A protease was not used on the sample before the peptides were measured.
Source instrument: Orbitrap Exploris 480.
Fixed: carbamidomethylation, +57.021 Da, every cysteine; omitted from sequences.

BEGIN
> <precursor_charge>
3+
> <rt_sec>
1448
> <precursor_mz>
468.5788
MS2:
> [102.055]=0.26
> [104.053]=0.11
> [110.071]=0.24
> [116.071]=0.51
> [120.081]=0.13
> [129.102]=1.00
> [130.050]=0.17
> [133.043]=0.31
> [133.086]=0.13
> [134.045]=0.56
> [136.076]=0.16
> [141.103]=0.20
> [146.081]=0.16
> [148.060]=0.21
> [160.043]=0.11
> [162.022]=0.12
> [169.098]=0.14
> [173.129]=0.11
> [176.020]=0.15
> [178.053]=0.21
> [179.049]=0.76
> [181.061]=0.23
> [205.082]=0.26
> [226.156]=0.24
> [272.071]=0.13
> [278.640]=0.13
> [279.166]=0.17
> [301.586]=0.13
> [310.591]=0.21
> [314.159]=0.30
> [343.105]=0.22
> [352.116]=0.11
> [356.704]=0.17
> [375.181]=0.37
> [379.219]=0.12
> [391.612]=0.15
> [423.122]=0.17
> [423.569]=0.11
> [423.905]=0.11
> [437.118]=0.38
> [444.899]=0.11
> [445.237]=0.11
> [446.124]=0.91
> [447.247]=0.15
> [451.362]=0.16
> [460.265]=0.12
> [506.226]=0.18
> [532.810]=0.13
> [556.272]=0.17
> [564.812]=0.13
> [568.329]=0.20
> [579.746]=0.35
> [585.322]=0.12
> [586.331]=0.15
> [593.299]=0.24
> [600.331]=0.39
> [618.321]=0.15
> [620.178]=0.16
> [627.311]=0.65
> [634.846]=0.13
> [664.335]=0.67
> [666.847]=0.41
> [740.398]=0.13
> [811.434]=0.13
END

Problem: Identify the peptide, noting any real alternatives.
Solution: APKSQDLAKIM(ox)AD
Match probability: 0.99

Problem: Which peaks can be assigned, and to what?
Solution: y1 at 134.045; y2 at 205.082; y3 at 352.116; y5 at 593.299; y6 at 664.335; y11++ at 618.321; y12++ at 666.847; y12+++ at 444.899; b2 at 169.098; b6 at 627.311; b6++ at 314.159; b7 at 740.398; b8 at 811.434; b11++ at 600.331; y12-CH4SO++ at 634.846; a2 at 141.103; precursor-CH4SO+++ at 447.247; internal-PKSQD at 556.272; Imm-M at 104.053; y12+++ M+1 at 445.237